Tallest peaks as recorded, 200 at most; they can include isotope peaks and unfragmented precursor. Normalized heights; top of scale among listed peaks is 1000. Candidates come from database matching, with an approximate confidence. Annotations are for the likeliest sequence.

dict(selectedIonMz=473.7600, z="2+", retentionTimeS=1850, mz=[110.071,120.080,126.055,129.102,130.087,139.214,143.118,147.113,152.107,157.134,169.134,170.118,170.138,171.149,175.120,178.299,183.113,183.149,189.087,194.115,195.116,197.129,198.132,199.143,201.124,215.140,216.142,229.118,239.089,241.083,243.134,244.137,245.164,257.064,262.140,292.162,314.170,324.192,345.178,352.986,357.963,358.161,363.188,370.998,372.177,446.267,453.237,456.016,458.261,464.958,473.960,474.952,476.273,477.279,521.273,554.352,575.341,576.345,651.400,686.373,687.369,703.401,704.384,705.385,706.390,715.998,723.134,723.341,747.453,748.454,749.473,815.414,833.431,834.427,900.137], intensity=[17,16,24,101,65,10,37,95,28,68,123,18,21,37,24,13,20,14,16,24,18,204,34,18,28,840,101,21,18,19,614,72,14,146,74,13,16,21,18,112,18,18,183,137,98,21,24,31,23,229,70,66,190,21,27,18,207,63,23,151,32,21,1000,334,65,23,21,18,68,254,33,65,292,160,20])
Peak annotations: {"147.113": "y1 +K", "262.140": "y2 +N(deam)", "363.188": "y3 +T", "476.273": "y4 +L", "575.341": "y5 +V", "704.384": "y6 +E", "833.431": "y7 +E", "243.134": "b2 +LE", "372.177": "b3 +E", "129.102": "y1-H2O", "130.087": "y1-NH3", "345.178": "y3-H2O", "458.261": "y4-H2O", "686.373": "y6-H2O", "815.414": "y7-H2O", "453.237": "b4-H2O", "215.140": "a2", "201.124": "int(EV-CO)", "229.118": "int(EV)", "358.161": "int(EEV)", "216.142": "a2 isotope", "244.137": "b2 isotope", "477.279": "y4 isotope", "576.345": "y5 isotope", "705.385": "y6 isotope", "706.390": "y6 2nd isotope", "834.427": "y7 isotope"}
Matches:
1. LEEVLTN(deam)K - 99%
Backbone bonds with an ion: 7 of 7

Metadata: Biological source: Homo sapiens. The protease here was trypsin. Fragmentation type: HCD.